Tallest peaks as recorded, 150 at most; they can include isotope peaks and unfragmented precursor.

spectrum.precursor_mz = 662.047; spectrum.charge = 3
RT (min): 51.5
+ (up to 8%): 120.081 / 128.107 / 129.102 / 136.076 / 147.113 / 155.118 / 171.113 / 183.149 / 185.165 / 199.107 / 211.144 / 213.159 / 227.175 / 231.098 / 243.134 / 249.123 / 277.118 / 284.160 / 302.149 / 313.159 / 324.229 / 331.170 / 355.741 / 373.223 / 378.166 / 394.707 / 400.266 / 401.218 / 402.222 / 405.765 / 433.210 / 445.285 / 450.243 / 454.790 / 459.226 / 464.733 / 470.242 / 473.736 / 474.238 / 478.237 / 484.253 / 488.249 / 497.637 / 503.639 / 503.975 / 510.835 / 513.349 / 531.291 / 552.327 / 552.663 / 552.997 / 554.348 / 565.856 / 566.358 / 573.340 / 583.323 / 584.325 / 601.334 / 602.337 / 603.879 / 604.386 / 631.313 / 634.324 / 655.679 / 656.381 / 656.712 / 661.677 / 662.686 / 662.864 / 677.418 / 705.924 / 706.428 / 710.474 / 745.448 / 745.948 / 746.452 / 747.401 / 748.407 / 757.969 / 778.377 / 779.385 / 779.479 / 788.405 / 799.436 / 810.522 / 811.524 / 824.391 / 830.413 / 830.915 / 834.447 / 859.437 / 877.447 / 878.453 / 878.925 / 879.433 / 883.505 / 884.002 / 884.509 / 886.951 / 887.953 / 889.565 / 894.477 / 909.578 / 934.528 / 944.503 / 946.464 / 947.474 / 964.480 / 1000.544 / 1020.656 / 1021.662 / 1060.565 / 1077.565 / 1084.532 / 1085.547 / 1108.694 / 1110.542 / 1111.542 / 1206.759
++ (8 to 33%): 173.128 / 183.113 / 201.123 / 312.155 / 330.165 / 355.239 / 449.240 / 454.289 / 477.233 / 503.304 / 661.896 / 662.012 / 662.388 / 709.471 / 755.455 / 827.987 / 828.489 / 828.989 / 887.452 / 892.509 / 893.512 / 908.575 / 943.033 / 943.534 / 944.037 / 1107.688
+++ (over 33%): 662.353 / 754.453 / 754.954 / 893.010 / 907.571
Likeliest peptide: VTEFPGFVSLPTPVLPRK (high, 99%)
PTMs: none
Monoisotopic mass: 1983.1193 Da
Matched intensity: 76%
Cleavages seen: 15 of 17
Observed mass: 1983.119 Da
Fragment matches: 120.08 immonium F; 129.10 y1-H2O; 147.11 y1; 171.11 internal PT-CO; 173.13 a2; 183.11 b2-H2O; 183.15 internal LP-CO; 185.17 internal VL-CO; 199.11 internal PT; 201.12 b2; 211.14 internal LP; 213.16 internal VL; 231.10 internal TE; 249.12 internal EF-CO; 277.12 internal EF; 302.15 internal FPG; 312.16 b3-H2O; 313.16 b3-H2O iso1; 330.17 b3; 331.17 b3 iso1; 355.24 y6 2+; 355.74 y6 2+ iso1; 378.17 internal TEF; 400.27 y3; 401.22 internal PGFV; 402.22 internal PGFV iso1; 405.77 y7 2+; 445.29 y8-H2O 2+; 449.24 a4; 450.24 a4 iso1; 454.29 y8 2+; 454.79 y8 2+ iso1; 459.23 b4-H2O; 477.23 b4; 478.24 b4 iso1; 488.25 internal PGFVS; 510.84 y9 2+; 513.35 y4; 552.33 y15 3+; 552.66 y15 3+ iso1; 553.00 y15 3+ iso2; 554.35 y10 2+; 601.33 internal PGFVSL; 602.34 internal PGFVSL iso1; 603.88 y11 2+; 604.39 y11 2+ iso1; 631.31 b6; 677.42 y12 2+; 705.92 y13 2+; 706.43 y13 2+ iso1; 709.47 y6; 710.47 y6 iso1; 745.45 y14-H2O 2+; 745.95 y14-H2O 2+ iso1; 746.45 y14-H2O 2+ iso2; 754.45 y14 2+; 754.95 y14 2+ iso1; 755.46 y14 2+ iso2; 778.38 b7; 779.39 b7 iso1; 810.52 y7; 811.52 y7 iso1; 827.99 y15 2+; 828.49 y15 2+ iso1; 828.99 y15 2+ iso2; 859.44 b8-H2O; 877.45 b8; 878.45 b8 iso1; 883.51 y16-H2O 2+; 884.00 y16-H2O 2+ iso1; 884.51 y16-H2O 2+ iso2; 889.57 y8-H2O; 892.51 y16 2+; 893.01 y16 2+ iso1; 893.51 y16 2+ iso2; 907.57 y8; 908.58 y8 iso1; 909.58 y8 iso2; 943.03 y17 2+; 943.53 y17 2+ iso1; 944.04 y17 2+ iso2; 946.46 b9-H2O; 947.47 b9-H2O iso1; 964.48 b9; 1020.66 y9; 1021.66 y9 iso1; 1077.57 b10; 1107.69 y10; 1108.69 y10 iso1; 1206.76 y11

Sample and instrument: Sample conditions: run type: standard. Fragmentation mode: HCD. The peptides are synthetic standards.